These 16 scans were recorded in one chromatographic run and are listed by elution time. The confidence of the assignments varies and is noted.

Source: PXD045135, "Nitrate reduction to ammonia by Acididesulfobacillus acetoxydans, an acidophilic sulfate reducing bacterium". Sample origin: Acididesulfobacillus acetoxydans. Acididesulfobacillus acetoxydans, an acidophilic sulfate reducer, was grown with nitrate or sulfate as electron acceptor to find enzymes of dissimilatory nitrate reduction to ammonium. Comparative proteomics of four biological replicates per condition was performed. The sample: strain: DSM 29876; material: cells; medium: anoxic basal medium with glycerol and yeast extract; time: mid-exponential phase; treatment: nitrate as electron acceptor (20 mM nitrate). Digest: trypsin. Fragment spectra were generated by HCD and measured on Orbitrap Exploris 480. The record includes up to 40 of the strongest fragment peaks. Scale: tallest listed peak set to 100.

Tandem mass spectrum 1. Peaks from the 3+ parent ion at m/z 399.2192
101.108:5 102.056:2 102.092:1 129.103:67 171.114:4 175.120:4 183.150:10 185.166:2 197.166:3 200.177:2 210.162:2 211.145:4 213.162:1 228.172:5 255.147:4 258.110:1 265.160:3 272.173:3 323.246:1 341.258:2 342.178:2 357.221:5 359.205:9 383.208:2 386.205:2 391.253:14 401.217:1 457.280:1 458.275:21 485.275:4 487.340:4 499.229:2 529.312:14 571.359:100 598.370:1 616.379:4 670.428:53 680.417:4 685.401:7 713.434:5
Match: no reliable match
Part of the spectrum fits: KVLVSPR, 2+, precursor 399.77. Ions: y1 = 175.120, b2 = 228.172, y2 = 272.173, b3 = 341.258, y3 = 359.205, y4 = 458.275, y5 = 571.359, y6 = 670.428

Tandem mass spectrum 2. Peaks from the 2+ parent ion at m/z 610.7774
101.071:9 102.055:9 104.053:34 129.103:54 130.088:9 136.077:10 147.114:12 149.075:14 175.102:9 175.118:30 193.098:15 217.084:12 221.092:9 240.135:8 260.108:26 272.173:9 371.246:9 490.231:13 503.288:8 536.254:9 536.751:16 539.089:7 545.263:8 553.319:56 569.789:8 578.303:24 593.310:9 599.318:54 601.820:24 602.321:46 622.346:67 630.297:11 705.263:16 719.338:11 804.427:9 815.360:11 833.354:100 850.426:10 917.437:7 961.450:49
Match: none found

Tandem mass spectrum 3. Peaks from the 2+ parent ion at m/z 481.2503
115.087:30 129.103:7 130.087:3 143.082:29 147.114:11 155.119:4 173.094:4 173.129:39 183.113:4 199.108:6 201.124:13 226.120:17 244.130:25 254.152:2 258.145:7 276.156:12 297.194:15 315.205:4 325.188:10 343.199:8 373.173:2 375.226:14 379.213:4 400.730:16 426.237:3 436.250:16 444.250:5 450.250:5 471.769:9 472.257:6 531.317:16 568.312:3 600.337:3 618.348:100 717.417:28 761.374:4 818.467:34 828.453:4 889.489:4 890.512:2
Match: VTNEEIEK (prob. 60%)
Fragment annotation:
115.087 30 ?
129.103 7 y1-H2O
130.087 3 y1-NH3
143.082 29 ?
147.114 11 y1
155.119 4 ?
173.094 4 ?
173.129 39 a2
183.113 4 b2-H2O
199.108 6 ?
201.124 13 b2
226.120 17 ?
244.130 25 ?
254.152 2 ?
258.145 7 y2-H2O
276.156 12 y2
297.194 15 ?
315.205 4 ?
325.188 10 ?
343.199 8 ?
373.173 2 ?
375.226 14 ?
379.213 4 ?
400.730 16 ?
426.237 3 ?
436.250 16 ?
444.250 5 ?
450.250 5 ?
471.769 9 ?
472.257 6 ?
531.317 16 ?
568.312 3 ?
600.337 3 ?
618.348 100 ?
717.417 28 ?
761.374 4 y6
818.467 34 ?
828.453 4 ?
889.489 4 ?
890.512 2 ?
Further peaks fit a co-eluting peptide: AATVSGVVEK, 2+, precursor 480.77. Ions: b2 = 143.082, b3 = 244.130, b4 = 343.199, y3 = 375.226, y5 = 531.317, y6 = 618.348, y7 = 717.417, y8 = 818.467

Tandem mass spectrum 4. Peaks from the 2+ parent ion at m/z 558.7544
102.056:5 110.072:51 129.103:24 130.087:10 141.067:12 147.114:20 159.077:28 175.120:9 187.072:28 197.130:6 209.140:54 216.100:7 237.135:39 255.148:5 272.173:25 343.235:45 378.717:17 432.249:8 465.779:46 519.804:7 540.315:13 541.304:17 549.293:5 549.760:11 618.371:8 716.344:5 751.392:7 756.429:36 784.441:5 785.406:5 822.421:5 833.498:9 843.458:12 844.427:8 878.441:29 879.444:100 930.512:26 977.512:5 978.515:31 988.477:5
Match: unknown

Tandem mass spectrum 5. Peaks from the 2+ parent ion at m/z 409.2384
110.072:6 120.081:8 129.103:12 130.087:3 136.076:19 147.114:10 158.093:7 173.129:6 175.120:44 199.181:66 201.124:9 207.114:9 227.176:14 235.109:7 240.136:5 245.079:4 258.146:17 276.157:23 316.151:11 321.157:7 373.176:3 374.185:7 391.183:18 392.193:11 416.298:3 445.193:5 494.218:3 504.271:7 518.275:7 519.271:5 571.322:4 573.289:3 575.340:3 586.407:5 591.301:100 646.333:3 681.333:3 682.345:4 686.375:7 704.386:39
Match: LLSLDEK (prob. 98%)
Modifications: none; Chemical formula: C36H64N8O13; Source protein: 5-methylthioadenosine/S-adenosylhomocysteine deaminase (mtaD, A0A8S0W4Z5); Taxon: Acididesulfobacillus acetoxydans
Fragment annotation:
110.072 6 ?
120.081 8 ?
129.103 12 y1-H2O
130.087 3 y1-NH3
136.076 19 ?
147.114 10 y1
158.093 7 ?
173.129 6 int(LS-CO)
175.120 44 ?
199.181 66 a2
201.124 9 int(LS)
207.114 9 ?
227.176 14 b2
235.109 7 ?
240.136 5 ?
245.079 4 int(DE)
258.146 17 y2-H2O
276.157 23 y2
316.151 11 int(SLD)
321.157 7 ?
373.176 3 y3-H2O
374.185 7 ?
391.183 18 y3
392.193 11 ?
416.298 3 ?
445.193 5 int(SLDE)
494.218 3 ?
504.271 7 y4
518.275 7 ?
519.271 5 ?
571.322 4 ?
573.289 3 y5-H2O
575.340 3 ?
586.407 5 ?
591.301 100 y5
646.333 3 ?
681.333 3 ?
682.345 4 ?
686.375 7 y6-H2O
704.386 39 y6

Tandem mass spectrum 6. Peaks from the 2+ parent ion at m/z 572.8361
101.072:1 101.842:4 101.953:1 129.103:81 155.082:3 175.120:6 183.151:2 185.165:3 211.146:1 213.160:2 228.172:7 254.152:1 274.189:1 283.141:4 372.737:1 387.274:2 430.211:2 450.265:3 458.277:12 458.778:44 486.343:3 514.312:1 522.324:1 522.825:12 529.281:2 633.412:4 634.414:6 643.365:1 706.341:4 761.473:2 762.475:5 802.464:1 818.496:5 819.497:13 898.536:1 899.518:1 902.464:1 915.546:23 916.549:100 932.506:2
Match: unassigned

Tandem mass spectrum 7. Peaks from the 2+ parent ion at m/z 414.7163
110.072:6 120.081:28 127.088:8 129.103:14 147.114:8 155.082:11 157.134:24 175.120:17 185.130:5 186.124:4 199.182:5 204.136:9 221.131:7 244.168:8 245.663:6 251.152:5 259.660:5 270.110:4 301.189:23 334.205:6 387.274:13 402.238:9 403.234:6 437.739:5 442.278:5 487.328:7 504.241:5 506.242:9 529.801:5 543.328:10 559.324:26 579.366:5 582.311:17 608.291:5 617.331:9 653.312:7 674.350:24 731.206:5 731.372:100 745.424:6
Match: none found

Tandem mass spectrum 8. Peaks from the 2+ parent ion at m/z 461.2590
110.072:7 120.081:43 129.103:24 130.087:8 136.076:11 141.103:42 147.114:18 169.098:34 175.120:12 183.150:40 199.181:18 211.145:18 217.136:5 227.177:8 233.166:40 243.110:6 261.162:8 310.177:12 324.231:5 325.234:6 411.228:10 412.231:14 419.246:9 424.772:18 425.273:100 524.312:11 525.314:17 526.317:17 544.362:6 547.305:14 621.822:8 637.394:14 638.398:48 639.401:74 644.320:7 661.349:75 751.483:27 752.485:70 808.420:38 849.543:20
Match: LFNQMLR (prob. 90%)
Modifications: none; Chemical formula: C41H68N12O10S; Source protein: CoA-substrate-specific enzyme activase domain protein (DEACI_2070, A0A8S0WNM3); Taxon: Acididesulfobacillus acetoxydans
Fragment annotation:
110.072 7 ?
120.081 43 imm F
129.103 24 ?
130.087 8 ?
136.076 11 ?
141.103 42 ?
147.114 18 ?
169.098 34 ?
175.120 12 y1
183.150 40 ?
199.181 18 ?
211.145 18 ?
217.136 5 ?
227.177 8 ?
233.166 40 a2
243.110 6 ?
261.162 8 b2
310.177 12 ?
324.231 5 ?
325.234 6 ?
411.228 10 ?
412.231 14 ?
419.246 9 y3
424.772 18 ?
425.273 100 ?
524.312 11 ?
525.314 17 ?
526.317 17 ?
544.362 6 ?
547.305 14 y4
621.822 8 ?
637.394 14 ?
638.398 48 ?
639.401 74 ?
644.320 7 y5-NH3
661.349 75 y5
751.483 27 ?
752.485 70 ?
808.420 38 y6
849.543 20 ?

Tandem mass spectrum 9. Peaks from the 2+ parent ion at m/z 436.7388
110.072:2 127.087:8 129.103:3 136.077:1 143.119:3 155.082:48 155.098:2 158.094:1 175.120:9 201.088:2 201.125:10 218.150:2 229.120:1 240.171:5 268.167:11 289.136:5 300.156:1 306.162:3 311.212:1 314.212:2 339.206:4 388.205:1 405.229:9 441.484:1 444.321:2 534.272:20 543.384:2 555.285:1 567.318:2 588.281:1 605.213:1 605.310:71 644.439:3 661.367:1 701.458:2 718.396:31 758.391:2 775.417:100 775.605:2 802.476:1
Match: no confident match

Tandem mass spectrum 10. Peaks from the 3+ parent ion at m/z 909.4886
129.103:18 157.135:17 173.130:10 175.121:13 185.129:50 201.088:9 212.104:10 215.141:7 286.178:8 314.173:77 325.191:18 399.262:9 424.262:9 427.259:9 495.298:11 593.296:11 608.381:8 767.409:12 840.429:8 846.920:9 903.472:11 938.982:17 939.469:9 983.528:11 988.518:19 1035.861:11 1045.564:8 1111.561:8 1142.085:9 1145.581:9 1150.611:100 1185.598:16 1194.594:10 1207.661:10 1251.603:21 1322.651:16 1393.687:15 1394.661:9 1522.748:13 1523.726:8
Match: LAEIPNIVALK(ac)EAAGSTDQMSELKR (prob. 99%)
Modifications: acetylation on K11; Chemical formula: C117H200N32O40S; Source protein: 4-hydroxy-tetrahydrodipicolinate synthase (dapA, A0A8S0X6H2); Taxon: Acididesulfobacillus acetoxydans
Fragment annotation:
129.103 18 ?
157.135 17 a2
173.130 10 ?
175.121 13 y1
185.129 50 b2
201.088 9 int(AE)
212.104 10 int(PN)
215.141 7 ?
286.178 8 a3
314.173 77 b3
325.191 18 int(IPN)
399.262 9 a4
424.262 9 int(PNIV)
427.259 9 b4
495.298 11 int(PNIVA)
593.296 11 ?
608.381 8 int(PNIVAL)
767.409 12 ?
840.429 8 ?
846.920 9 y15²⁺
903.472 11 y16²⁺
938.982 17 y17²⁺
939.469 9 ?
983.528 11 ?
988.518 19 y18²⁺
1035.861 11 ?
1045.564 8 ?
1111.561 8 ?
1142.085 9 y21-NH3²⁺
1145.581 9 ?
1150.611 100 y21²⁺
1185.598 16 ?
1194.594 10 y10
1207.661 10 ?
1251.603 21 y11
1322.651 16 y12
1393.687 15 y13
1394.661 9 ?
1522.748 13 y14
1523.726 8 ?

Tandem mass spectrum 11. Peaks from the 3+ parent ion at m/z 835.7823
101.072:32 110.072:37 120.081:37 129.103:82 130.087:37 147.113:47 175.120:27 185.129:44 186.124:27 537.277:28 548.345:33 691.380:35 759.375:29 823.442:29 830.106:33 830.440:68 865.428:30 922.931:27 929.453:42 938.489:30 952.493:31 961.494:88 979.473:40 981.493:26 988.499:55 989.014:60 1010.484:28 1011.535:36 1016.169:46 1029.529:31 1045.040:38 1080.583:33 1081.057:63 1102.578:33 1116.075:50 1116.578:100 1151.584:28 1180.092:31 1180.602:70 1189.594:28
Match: unknown

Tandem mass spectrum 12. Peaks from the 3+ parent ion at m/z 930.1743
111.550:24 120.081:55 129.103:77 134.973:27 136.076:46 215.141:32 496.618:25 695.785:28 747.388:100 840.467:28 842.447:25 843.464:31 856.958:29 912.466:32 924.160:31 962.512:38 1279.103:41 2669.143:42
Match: none found

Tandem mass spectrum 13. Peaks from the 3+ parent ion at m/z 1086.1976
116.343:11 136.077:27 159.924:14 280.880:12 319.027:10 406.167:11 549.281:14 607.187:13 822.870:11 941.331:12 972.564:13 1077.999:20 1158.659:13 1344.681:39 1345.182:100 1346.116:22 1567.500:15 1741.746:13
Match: YGYGQPEEAERSGPDYEVASVEELRSLLL (prob. 60%)
Fragment annotation:
116.343 11 ?
136.077 27 imm Y
159.924 14 ?
280.880 12 ?
319.027 10 ?
406.167 11 ?
549.281 14 ?
607.187 13 ?
822.870 11 ?
941.331 12 ?
972.564 13 y8
1077.999 20 ?
1158.659 13 y10
1344.681 39 y24²⁺
1345.182 100 y24²⁺ M+1
1346.116 22 ?
1567.500 15 ?
1741.746 13 ?

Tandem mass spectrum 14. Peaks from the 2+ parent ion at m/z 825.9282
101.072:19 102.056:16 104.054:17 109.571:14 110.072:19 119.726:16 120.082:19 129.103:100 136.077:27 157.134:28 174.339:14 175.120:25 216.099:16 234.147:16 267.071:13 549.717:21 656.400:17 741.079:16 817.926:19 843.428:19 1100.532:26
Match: no reliable match

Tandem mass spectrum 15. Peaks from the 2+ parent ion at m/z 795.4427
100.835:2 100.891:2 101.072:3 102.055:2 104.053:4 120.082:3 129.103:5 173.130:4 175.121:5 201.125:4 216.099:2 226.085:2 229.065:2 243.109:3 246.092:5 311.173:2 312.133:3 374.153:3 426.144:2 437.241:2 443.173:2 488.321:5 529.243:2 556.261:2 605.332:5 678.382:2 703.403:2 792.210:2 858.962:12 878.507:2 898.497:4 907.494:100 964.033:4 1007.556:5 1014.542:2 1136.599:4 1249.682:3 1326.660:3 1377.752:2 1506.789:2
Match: no reliable match
Part of the spectrum fits: MNQSLPPLEQLEEKFDSLLR, 3+, precursor 796.42. Ions: y1 = 175.121, b2 = 246.092, y4 = 488.321, y7 = 878.507, y8 = 1007.556, y9 = 1136.599, y10 = 1249.682, y12 = 1506.789

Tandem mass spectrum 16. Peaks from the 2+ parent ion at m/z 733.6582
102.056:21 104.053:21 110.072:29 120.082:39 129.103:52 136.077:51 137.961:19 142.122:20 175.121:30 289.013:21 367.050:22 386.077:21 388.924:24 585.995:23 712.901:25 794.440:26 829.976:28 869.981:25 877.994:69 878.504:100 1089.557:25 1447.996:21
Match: unassigned